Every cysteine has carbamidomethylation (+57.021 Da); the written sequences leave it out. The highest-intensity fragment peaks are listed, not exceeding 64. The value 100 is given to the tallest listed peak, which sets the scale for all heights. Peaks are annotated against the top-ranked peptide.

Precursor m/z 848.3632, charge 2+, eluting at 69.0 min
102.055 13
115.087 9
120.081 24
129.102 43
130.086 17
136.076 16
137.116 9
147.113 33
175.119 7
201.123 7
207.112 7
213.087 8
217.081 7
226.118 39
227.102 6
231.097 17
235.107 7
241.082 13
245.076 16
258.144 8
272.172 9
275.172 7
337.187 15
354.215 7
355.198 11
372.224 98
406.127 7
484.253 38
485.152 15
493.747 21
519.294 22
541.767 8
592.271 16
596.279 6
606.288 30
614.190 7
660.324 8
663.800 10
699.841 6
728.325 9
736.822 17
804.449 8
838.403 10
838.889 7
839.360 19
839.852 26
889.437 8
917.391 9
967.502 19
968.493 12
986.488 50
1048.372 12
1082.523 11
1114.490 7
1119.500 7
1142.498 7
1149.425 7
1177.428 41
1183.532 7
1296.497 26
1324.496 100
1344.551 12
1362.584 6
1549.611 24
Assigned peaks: {"147.11": "y1 +K", "275.17": "y2 +Q", "372.22": "y3 +P", "519.29": "y4 +F", "967.50": "y7 +YRE", "484.25": "y7²⁺", "1082.52": "y8 +D", "541.77": "y8²⁺", "606.29": "y9²⁺ +E", "663.80": "y10²⁺ +D", "728.33": "y11²⁺ +E", "241.08": "b2 +[-17.0265]-QE", "485.15": "b4 +ED", "614.19": "b5 +E", "1177.43": "b9", "1324.50": "b10 +F", "1549.61": "b12 +PQ", "129.10": "y1-H2O", "130.09": "y1-NH3", "258.14": "y2-NH3", "354.22": "y3-H2O", "355.20": "y3-NH3", "213.09": "a2", "1296.50": "a10", "839.36": "p-H2O²⁺", "839.85": "p-NH3²⁺", "217.08": "internal-ED-CO", "226.12": "internal-PQ", "245.08": "internal-ED", "596.28": "internal-YREF", "102.06": "immonium E", "120.08": "immonium F", "136.08": "immonium Y"}
Proposed peptides:
1. [-17.0265]-QEEDEDYREFPQK | 0.99
PTMs: cyclisation to pyroglutamate on the N-terminus
Formula: C73H102N18O29
Mass error: +3.4 ppm
Matched intensity: 70%
Organism: Homo sapiens
Observed mass: 1694.712 Da

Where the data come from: organism=Homo sapiens. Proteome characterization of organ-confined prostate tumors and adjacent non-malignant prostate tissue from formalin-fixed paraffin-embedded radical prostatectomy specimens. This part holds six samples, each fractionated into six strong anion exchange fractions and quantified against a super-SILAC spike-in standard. Sample details: material: prostate tissue, FFPE radical prostatectomy; extract: whole cell protein extract, FASP digest; method: super-SILAC spike-in, SAX fractionation, Q Exactive. The digesting enzyme was trypsin. Tandem mass spectra were obtained by HCD.